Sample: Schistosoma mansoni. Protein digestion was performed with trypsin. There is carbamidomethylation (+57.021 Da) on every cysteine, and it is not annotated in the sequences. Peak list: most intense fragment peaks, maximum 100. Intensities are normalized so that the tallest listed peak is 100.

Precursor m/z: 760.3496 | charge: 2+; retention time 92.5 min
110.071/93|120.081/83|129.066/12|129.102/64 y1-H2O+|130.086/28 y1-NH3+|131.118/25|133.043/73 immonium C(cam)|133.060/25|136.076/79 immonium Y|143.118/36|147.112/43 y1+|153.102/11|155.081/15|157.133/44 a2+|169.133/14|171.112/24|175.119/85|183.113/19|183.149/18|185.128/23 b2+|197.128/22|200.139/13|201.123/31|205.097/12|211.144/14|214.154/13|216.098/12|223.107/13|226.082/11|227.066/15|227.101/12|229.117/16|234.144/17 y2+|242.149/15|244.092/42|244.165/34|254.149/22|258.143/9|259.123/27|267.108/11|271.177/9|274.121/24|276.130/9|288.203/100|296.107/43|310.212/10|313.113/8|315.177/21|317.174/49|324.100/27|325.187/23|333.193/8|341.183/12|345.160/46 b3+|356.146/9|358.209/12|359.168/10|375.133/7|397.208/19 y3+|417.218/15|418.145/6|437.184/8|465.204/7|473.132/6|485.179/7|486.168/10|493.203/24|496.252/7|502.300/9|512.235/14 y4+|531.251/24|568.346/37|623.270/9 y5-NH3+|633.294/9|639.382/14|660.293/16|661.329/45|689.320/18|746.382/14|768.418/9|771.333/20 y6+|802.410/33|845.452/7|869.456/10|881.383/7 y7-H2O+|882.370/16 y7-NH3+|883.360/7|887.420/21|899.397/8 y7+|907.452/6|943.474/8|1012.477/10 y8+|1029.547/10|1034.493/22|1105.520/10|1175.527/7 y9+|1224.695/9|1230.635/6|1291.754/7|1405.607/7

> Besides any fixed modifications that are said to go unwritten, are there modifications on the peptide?
Nope.

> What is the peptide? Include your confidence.
1. ALCYIQMQDYSK (0.99)